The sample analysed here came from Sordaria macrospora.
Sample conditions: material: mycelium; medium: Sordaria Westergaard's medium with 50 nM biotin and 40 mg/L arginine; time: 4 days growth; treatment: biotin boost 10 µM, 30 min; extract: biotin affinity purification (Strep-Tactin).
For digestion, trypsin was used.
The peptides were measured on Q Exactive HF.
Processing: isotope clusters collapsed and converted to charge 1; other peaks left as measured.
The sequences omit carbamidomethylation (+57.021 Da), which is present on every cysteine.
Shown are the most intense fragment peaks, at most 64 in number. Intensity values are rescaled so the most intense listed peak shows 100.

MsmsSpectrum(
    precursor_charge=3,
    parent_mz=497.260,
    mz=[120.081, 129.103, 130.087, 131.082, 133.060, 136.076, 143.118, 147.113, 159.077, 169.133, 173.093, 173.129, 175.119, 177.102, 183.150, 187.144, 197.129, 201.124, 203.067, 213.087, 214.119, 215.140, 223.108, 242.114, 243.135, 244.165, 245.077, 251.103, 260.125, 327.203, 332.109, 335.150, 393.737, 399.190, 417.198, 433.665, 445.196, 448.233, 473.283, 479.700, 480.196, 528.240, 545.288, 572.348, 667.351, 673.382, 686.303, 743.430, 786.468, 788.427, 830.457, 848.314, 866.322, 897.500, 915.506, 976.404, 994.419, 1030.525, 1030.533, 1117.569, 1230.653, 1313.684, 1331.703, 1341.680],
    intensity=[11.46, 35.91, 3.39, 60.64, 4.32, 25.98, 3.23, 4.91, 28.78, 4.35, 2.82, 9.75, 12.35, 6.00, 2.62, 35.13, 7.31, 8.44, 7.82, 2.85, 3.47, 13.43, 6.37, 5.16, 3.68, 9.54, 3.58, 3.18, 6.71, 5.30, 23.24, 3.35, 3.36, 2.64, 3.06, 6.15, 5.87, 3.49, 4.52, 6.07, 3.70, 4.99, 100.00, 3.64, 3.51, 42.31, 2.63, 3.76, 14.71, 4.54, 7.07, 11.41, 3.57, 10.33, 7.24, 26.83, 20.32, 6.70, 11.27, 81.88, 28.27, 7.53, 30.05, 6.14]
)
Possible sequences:
- SATLSDEIKPICR (confidence 99%)
Calculated monoisotopic mass: 1488.7606 Da
Share of listed intensity explained: 69%
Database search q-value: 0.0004
Protein's organism: Sordaria macrospora
Matched peaks: y1 at 175.119, y2 at 335.150, y3 at 448.233, y4 at 545.288, y5 at 673.382, y6 at 786.468, y6 2+ at 393.737, y7 at 915.506, y8 at 1030.533, y9 at 1117.569, y10 at 1230.653, y11 at 1331.703, b2 at 159.077, b3 at 260.125, y7-H2O at 897.500, y11-H2O at 1313.684, b3-H2O at 242.114, b7-H2O at 686.303, a2 at 131.082, int. AT at 173.093, int. LS-CO at 173.129, int. TL-CO at 187.144, int. TL-H2O at 197.129, int. LS at 201.124, int. SD at 203.067, int. TL at 215.140, int. EI at 243.135, int. DE at 245.077, int. SDE at 332.109, int. TLSD at 417.198, int. LSDE at 445.196